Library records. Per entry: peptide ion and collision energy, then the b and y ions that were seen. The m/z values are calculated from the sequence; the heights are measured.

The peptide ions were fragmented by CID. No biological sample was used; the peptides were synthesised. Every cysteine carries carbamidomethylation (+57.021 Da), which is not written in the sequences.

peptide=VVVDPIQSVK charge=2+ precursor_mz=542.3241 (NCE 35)
199.144 <0.29> = b2
246.181 <0.01> = y2
298.213 <0.08> = b3
333.213 <0.04> = y3
336.208 <0.07> = y6^2+
393.721 <0.01> = y7^2+
413.239 <0.11> = b4
443.256 <0.27> = y8^2+
461.272 <0.01> = y4
492.790 <0.05> = y9^2+
510.292 <0.01> = b5
574.356 <0.01> = y5
623.376 <0.01> = b6
671.409 <0.26> = y6
751.435 <0.03> = b7
786.436 <0.36> = y7
838.467 <0.01> = b8
885.504 <1.00> = y8
937.535 <0.03> = b9
984.572 <0.01> = y9

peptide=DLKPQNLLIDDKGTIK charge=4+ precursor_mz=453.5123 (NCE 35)
147.113 <0.07> = y1
179.110 <0.01> = b3^2+
181.126 <0.02> = y3^2+
182.792 <0.08> = y5^3+
221.134 <0.09> = y6^3+
229.118 <0.10> = b2
260.197 <0.03> = y2
273.684 <0.02> = y5^2+
291.666 <0.02> = b5^2+
297.171 <0.03> = y8^3+
331.198 <0.15> = y6^2+
334.866 <0.03> = y9^3+
348.687 <0.10> = b6^2+
357.213 <0.12> = b3
361.245 <0.04> = y3
372.561 <0.05> = y10^3+
388.711 <0.07> = y7^2+
405.229 <0.12> = b7^2+
410.575 <0.09> = y11^3+
418.266 <0.09> = y4
445.253 <1.00> = y8^2+
454.266 <0.01> = b4
461.771 <0.02> = b8^2+
465.261 <0.01> = b12^3+
485.612 <0.06> = y13^3+
501.795 <0.58> = y9^2+
518.313 <0.08> = b9^2+
528.310 <0.77> = y14^3+
546.361 <0.04> = y5
555.645 <0.05> = b15^3+
558.337 <0.14> = y10^2+
575.827 <0.05> = b10^2+
582.325 <0.11> = b5
615.359 <0.11> = y11^2+
633.340 <0.02> = b11^2+
661.388 <0.03> = y6
679.388 <0.04> = y12^2+
696.367 <0.10> = b6
697.388 <0.05> = b12^2+
776.415 <0.02> = y7
776.422 <0.02> = b14^2+
809.452 <0.05> = b7
848.504 <0.01> = y15^2+
889.499 <0.01> = y8
922.536 <0.01> = b8
1002.583 <0.01> = y9
1035.620 <0.01> = b9
1115.667 <0.01> = y10

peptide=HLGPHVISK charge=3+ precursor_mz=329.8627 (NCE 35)
126.079 <0.01> = b2^2+
147.113 <0.10> = y1
174.118 <0.01> = y3^2+
203.116 <0.01> = b4^2+
223.652 <0.04> = y4^2+
234.145 <0.17> = y2
251.150 <0.16> = b2
271.645 <1.00> = b5^2+
292.182 <0.09> = y5^2+
308.172 <0.06> = b3
321.180 <0.46> = b6^2+
340.708 <0.07> = y6^2+
347.229 <0.31> = y3
369.219 <0.22> = y7^2+
377.722 <0.17> = b7^2+
405.224 <0.08> = b4
421.238 <0.15> = b8^2+
425.761 <0.34> = y8^2+
446.297 <0.44> = y4
542.283 <0.22> = b5
583.356 <0.03> = y5
641.352 <0.04> = b6
680.409 <0.01> = y6
737.430 <0.01> = y7
754.436 <0.01> = b7

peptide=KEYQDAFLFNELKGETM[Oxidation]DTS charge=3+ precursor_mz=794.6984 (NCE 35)
258.145 <0.01> = b2
322.124 <0.03> = y3
368.169 <0.04> = b6^2+
421.208 <0.01> = b3
469.160 <0.03> = y4
498.245 <0.01> = b8^2+
499.229 <0.02> = y9^2+
549.267 <0.03> = b4
570.208 <0.20> = y5
628.801 <0.06> = b10^2+
664.294 <0.10> = b5
693.322 <0.43> = b11^2+
694.306 <0.26> = y12^2+
699.250 <0.20> = y6
735.331 <0.21> = b6
749.864 <0.19> = b12^2+
750.848 <0.31> = y13^2+
756.272 <0.17> = y7
813.912 <0.24> = b13^2+
824.382 <0.03> = y14^2+
842.422 <0.12> = b14^2+
882.399 <0.09> = b7
884.367 <0.15> = y8
906.944 <1.00> = b15^2+
917.414 <0.06> = y16^2+
957.468 <0.31> = b16^2+
981.443 <0.03> = y17^2+
995.483 <0.08> = b8
997.451 <0.11> = y9
1030.985 <0.59> = b17^2+
1088.499 <0.36> = b18^2+
1126.493 <0.01> = y10
1127.496 <0.13> = y19^2+
1139.023 <0.02> = b19^2+
1142.552 <0.11> = b9
1240.536 <0.02> = y11
1256.595 <0.04> = b10
1385.637 <0.04> = b11
1387.605 <0.02> = y12
1498.721 <0.05> = b12
1500.689 <0.02> = y13

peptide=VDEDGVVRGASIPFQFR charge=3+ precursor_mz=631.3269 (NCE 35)
215.103 <0.03> = b2
299.161 <0.01> = y4^2+
322.187 <0.01> = y2
344.145 <0.02> = b3
347.687 <0.32> = y5^2+
404.229 <0.02> = y6^2+
435.719 <0.01> = b8^2+
447.745 <0.01> = y7^2+
450.246 <0.05> = y3
459.172 <0.03> = b4
464.230 <0.01> = b9^2+
499.749 <0.07> = b10^2+
516.194 <0.01> = b5
543.265 <0.06> = b11^2+
589.825 <0.04> = y10^2+
597.314 <0.08> = y4
599.807 <0.20> = b12^2+
615.262 <0.02> = b6
639.359 <0.10> = y11^2+
648.333 <0.01> = b13^2+
688.893 <0.02> = y12^2+
694.367 <1.00> = y5
714.330 <0.01> = b7
717.404 <0.17> = y13^2+
721.867 <0.01> = b14^2+
774.918 <0.18> = y14^2+
785.897 <0.01> = b15^2+
807.451 <0.03> = y6
839.439 <0.49> = y15^2+
859.431 <0.01> = b16^2+
870.432 <0.02> = b8
894.483 <0.08> = y7
896.952 <0.17> = y16^2+
927.453 <0.01> = b9
965.520 <0.01> = y8
998.490 <0.02> = b10
1022.542 <0.02> = y9
1085.522 <0.05> = b11
1198.606 <0.13> = b12

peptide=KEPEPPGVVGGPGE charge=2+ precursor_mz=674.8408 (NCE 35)
205.082 <0.01> = y2
258.145 <0.06> = b2
302.135 <0.23> = y3
355.198 <0.03> = b3
359.156 <0.09> = y4
368.187 <0.01> = b7^2+
416.178 <0.18> = y5
467.256 <0.02> = b9^2+
484.240 <0.65> = b4
495.766 <0.01> = b10^2+
515.246 <0.28> = y6
524.277 <0.02> = b11^2+
572.803 <0.04> = b12^2+
581.293 <0.03> = b5
601.314 <0.16> = b13^2+
614.314 <0.02> = y7
678.346 <0.01> = b6
735.367 <0.03> = b7
768.389 <0.10> = y9
834.436 <0.32> = b8
865.441 <1.00> = y10
933.504 <0.47> = b9
990.525 <0.13> = b10
994.484 <0.01> = y11
1047.547 <0.23> = b11
1091.537 <0.17> = y12
1144.600 <0.01> = b12
1201.621 <0.01> = b13
1220.579 <0.01> = y13

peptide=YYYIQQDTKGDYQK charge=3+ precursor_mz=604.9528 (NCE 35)
275.171 <0.01> = y2
277.134 <0.01> = y4^2+
327.134 <0.12> = b2
369.693 <0.01> = y6^2+
420.217 <0.05> = y7^2+
438.235 <0.02> = y3
477.730 <0.02> = y8^2+
490.197 <0.06> = b3
541.759 <0.03> = y9^2+
553.262 <0.01> = y4
605.789 <0.01> = y10^2+
610.283 <0.02> = y5
630.798 <0.01> = b10^2+
662.331 <0.27> = y11^2+
688.312 <0.01> = b11^2+
731.340 <0.01> = b5
738.378 <0.01> = y6
743.862 <1.00> = y12^2+
769.844 <0.01> = b12^2+
825.394 <0.12> = y13^2+
833.873 <0.01> = b13^2+
839.426 <0.01> = y7
859.398 <0.01> = b6
954.453 <0.01> = y8
974.425 <0.01> = b7
1075.473 <0.01> = b8
1082.511 <0.01> = y9
1203.568 <0.01> = b9
1210.570 <0.01> = y10
1323.654 <0.01> = y11
1375.616 <0.01> = b11
1486.717 <0.01> = y12
1538.680 <0.01> = b12

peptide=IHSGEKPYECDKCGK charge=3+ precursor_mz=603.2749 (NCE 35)
204.134 <0.01> = y2
251.150 <0.26> = b2
338.182 <0.04> = b3
364.165 <0.03> = y3
384.162 <0.01> = y6^2+
395.204 <0.01> = b4
448.684 <0.01> = y7^2+
492.260 <0.08> = y4
521.254 <0.01> = b9^2+
524.246 <0.03> = b5
530.215 <0.01> = y8^2+
578.742 <0.03> = y9^2+
601.269 <0.01> = b10^2+
607.287 <0.01> = y5
642.789 <0.04> = y10^2+
652.341 <0.01> = b6
707.310 <0.02> = y11^2+
722.830 <0.01> = b12^2+
735.821 <0.10> = y12^2+
767.317 <0.02> = y6
779.337 <1.00> = y13^2+
831.356 <0.01> = b14^2+
847.867 <0.01> = y14^2+
896.360 <0.01> = y7
912.457 <0.01> = b8
1041.500 <0.01> = b9
1156.476 <0.02> = y9
1201.531 <0.01> = b10
1284.571 <0.01> = y10

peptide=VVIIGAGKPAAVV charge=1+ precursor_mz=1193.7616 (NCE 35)
359.229 <0.01> = y4
425.312 <0.07> = b4
456.282 <0.06> = y5
482.334 <0.11> = b5
553.371 <0.56> = b6
584.377 <0.05> = y6
610.392 <0.19> = b7
641.398 <0.13> = y7
712.435 <0.06> = y8
738.487 <0.27> = b8
769.457 <0.32> = y9
835.540 <0.05> = b9
882.541 <0.20> = y10
906.577 <0.13> = b10
977.614 <0.33> = b11
995.625 <0.21> = y11
1076.683 <1.00> = b12
1094.693 <0.07> = y12

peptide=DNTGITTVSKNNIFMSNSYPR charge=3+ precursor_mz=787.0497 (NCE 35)
230.077 <0.01> = b2
272.172 <0.14> = y2
331.125 <0.02> = b3
362.175 <0.01> = y6^2+
388.146 <0.03> = b4
427.695 <0.02> = y7^2+
435.235 <0.13> = y3
501.229 <0.19> = y8^2+
501.230 <0.19> = b5
509.264 <0.04> = b10^2+
522.267 <0.11> = y4
557.771 <0.06> = y9^2+
566.286 <0.03> = b11^2+
602.278 <0.04> = b6
614.793 <0.20> = y10^2+
623.307 <0.24> = b12^2+
636.310 <0.18> = y5
671.814 <0.31> = y11^2+
679.849 <0.90> = b13^2+
703.326 <0.07> = b7
723.342 <0.57> = y6
735.862 <0.18> = y12^2+
753.383 <0.28> = b14^2+
779.378 <0.29> = y13^2+
802.394 <0.10> = b8
818.904 <0.18> = b15^2+
828.912 <0.14> = y14^2+
854.383 <0.48> = y7
862.420 <0.69> = b16^2+
879.436 <0.23> = y15^2+
889.426 <0.04> = b9
919.441 <0.12> = b17^2+
929.959 <0.53> = y16^2+
962.957 <0.35> = b18^2+
986.501 <0.14> = y17^2+
1001.451 <1.00> = y8
1015.012 <0.14> = y18^2+
1017.521 <0.08> = b10
1044.489 <0.47> = b19^2+
1065.536 <0.13> = y19^2+
1093.015 <0.09> = b20^2+
1114.535 <0.09> = y9
1122.557 <0.03> = y20^2+
1131.564 <0.05> = b11
1228.578 <0.02> = y10
1245.607 <0.04> = b12
1342.621 <0.02> = y11
1358.691 <0.07> = b13
1470.716 <0.01> = y12
1505.759 <0.01> = b14
1636.800 <0.01> = b15

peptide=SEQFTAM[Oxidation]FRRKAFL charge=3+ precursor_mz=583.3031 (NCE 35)
217.082 <0.07> = b2
279.170 <0.01> = y2
345.140 <0.03> = b3
350.207 <0.01> = y3
469.290 <0.01> = y7^2+
478.302 <0.01> = y4
492.209 <0.02> = b4
542.808 <0.02> = y8^2+
557.753 <0.01> = b9^2+
578.326 <0.01> = y9^2+
593.257 <0.01> = b5
628.850 <0.13> = y10^2+
634.404 <0.01> = y5
635.803 <0.01> = b10^2+
664.294 <0.01> = b6
699.851 <0.01> = b11^2+
702.384 <0.57> = y11^2+
735.370 <0.03> = b12^2+
766.414 <1.00> = y12^2+
790.505 <0.01> = y6
808.904 <0.02> = b13^2+
811.329 <0.01> = b7
830.935 <0.01> = y13^2+
937.573 <0.01> = y7
958.398 <0.01> = b8

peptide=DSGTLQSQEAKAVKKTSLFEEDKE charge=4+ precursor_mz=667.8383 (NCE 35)
196.095 <0.01> = y3^2+
203.066 <0.02> = b2
260.088 <0.01> = b3
276.155 <0.04> = y2
325.137 <0.03> = y5^2+
361.135 <0.06> = b4
391.182 <0.04> = y3
409.203 <0.01> = y10^3+
455.214 <0.01> = y7^2+
474.219 <0.03> = b5
498.730 <0.01> = y8^2+
520.225 <0.04> = y4
524.618 <0.01> = b15^3+
549.253 <0.02> = y9^2+
551.302 <0.04> = y14^3+
558.300 <0.01> = b16^3+
573.275 <0.02> = b11^2+
587.311 <0.02> = b17^3+
602.278 <0.03> = b6
608.794 <0.06> = b12^2+
613.301 <0.43> = y10^2+
617.995 <0.44> = y16^3+
625.006 <0.05> = b18^3+
649.268 <0.13> = y5
658.328 <0.01> = b13^2+
660.681 <0.06> = y17^3+
674.029 <0.01> = b19^3+
689.692 <0.58> = y18^3+
717.043 <0.04> = b20^3+
722.376 <0.02> = b14^2+
726.883 <0.46> = y12^2+
760.057 <0.06> = b21^3+
762.401 <0.07> = y13^2+
770.073 <0.76> = y20^3+
786.423 <0.04> = b15^2+
796.336 <0.11> = y6
798.399 <0.16> = b22^3+
803.755 <0.31> = y21^3+
817.369 <0.44> = b8
822.762 <1.00> = y22^3+
826.449 <0.03> = y14^2+
836.947 <0.02> = b16^2+
861.967 <0.02> = y15^2+
880.463 <0.02> = b17^2+
909.420 <0.03> = y7
926.489 <0.08> = y16^2+
937.005 <0.02> = b18^2+
946.411 <0.01> = b9
990.518 <0.03> = y17^2+
996.452 <0.01> = y8
1010.539 <0.01> = b19^2+
1017.448 <0.03> = b10
1034.034 <0.05> = y18^2+
1097.500 <0.05> = y9
1139.582 <0.01> = b21^2+
1145.543 <0.01> = b11
1154.605 <0.01> = y20^2+
1197.095 <0.01> = b22^2+
1225.595 <0.01> = y10
1233.640 <0.01> = y22^2+
1315.649 <0.01> = b13
1353.690 <0.01> = y11
1672.886 <0.01> = b16

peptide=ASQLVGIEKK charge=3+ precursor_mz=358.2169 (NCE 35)
138.108 <0.02> = y2^2+
147.113 <0.01> = y1
159.076 <0.14> = b2
202.629 <0.01> = y3^2+
259.171 <0.01> = y4^2+
275.208 <0.04> = y2
287.135 <0.01> = b3
287.682 <0.05> = y5^2+
337.216 <0.07> = y6^2+
393.758 <0.29> = y7^2+
400.219 <0.03> = b4
404.250 <0.02> = y3
457.787 <1.00> = y8^2+
463.769 <0.01> = b9^2+
499.287 <0.01> = b5
501.303 <0.46> = y9^2+
517.334 <0.01> = y4
556.309 <0.01> = b6
574.356 <0.04> = y5
669.393 <0.01> = b7
673.424 <0.01> = y6
786.508 <0.01> = y7
798.436 <0.01> = b8